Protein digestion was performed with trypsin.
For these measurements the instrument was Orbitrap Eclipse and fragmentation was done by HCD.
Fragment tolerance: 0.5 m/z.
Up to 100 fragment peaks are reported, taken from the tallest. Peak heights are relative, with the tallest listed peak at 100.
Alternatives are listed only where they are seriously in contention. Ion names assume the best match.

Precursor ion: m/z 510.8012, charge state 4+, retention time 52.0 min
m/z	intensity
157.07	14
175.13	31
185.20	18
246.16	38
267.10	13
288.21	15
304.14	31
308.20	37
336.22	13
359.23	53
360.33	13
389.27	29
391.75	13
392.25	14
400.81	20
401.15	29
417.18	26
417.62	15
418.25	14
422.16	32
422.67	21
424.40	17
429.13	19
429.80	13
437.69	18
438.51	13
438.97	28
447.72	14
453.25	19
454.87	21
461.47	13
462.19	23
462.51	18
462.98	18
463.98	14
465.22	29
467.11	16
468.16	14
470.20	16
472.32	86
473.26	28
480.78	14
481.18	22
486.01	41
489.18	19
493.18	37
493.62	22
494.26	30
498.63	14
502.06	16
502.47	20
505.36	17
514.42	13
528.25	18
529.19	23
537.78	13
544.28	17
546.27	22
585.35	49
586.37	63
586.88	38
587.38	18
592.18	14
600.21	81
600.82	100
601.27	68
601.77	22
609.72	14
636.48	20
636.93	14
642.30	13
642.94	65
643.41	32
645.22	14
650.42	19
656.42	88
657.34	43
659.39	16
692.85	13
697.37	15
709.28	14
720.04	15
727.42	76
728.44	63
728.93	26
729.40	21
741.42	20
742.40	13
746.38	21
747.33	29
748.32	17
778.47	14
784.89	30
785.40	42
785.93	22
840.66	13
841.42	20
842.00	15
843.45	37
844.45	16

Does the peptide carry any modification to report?
The answer is no.

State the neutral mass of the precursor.
2039.176 Da, from (m/z − 1.00728) × 4.

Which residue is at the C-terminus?
Arginine (R)

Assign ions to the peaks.
175.13	y1 +R
246.16	y2 +A
359.23	y3 +L
472.32	y4 +I
585.35	y5 +L
656.42	y6 +A
727.42	y7 +A
840.66	y8 +L
586.37	y11^2 +PPH
650.42	y12^2 +K
642.94	y18^3
741.42	b8
600.82	b12^2
692.85	b14^2 +LA
486.01	b15^3 +A
785.40	b16^2 +L
157.07	y1-18
841.42	b17^2 or a9
360.33	y3+i
473.26	y4+i

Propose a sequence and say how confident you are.
GGQGRGVEKPPHLAALILAR
ID confidence: 99%

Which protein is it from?
N-acylneuraminate cytidylyltransferase (CMAS, Q8NFW8), residues 33 to 52.

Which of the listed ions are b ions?
b8, b12, b14, b15 and b16.

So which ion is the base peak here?
You are looking at b12^2 at m/z 600.82, which corresponds to the first 12 residues (GGQGRGVEKPPH), charge 2+.

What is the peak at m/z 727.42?
At m/z 727.42 the ion is y7, which denotes the last 7 residues (AALILAR), charge 1+.